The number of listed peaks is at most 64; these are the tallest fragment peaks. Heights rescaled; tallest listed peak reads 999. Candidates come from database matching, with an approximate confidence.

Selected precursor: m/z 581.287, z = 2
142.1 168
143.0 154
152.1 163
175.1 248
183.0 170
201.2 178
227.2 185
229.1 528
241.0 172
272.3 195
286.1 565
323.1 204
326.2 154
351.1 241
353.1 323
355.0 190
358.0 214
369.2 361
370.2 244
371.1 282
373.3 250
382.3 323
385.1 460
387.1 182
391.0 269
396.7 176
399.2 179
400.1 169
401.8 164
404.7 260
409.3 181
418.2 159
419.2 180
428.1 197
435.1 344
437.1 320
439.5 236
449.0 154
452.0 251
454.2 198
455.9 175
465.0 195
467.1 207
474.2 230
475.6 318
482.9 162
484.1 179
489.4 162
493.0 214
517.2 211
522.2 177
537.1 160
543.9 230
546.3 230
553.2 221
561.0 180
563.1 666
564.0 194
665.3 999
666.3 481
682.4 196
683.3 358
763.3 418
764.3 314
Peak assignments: y1 175.1, y3 385.1, y6 763.3, y6²⁺ 382.3, b2 229.1, b3 286.1, b4 399.2, y4-H3PO4 454.2, y6-H3PO4 665.3, a2 201.2, a4 371.1
Match: LDGLPNS(ph)PIR (99%)
PTMs: phosphorylation on S7
Theoretical neutral mass: 1160.5591 Da
Intensity explained: 27%
Species: Mus musculus
Residues the ladder does not order: L1-D2, P5-S7, P8-I9

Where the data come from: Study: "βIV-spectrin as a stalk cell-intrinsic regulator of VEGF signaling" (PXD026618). Organism(s): Mus musculus. Sample details: material: endothelial cells; extract: phosphopeptide enrichment, Fe-NTA. The measurements were made on Orbitrap Fusion Lumos. The fragment scans are low resolution (about ±0.5 m/z).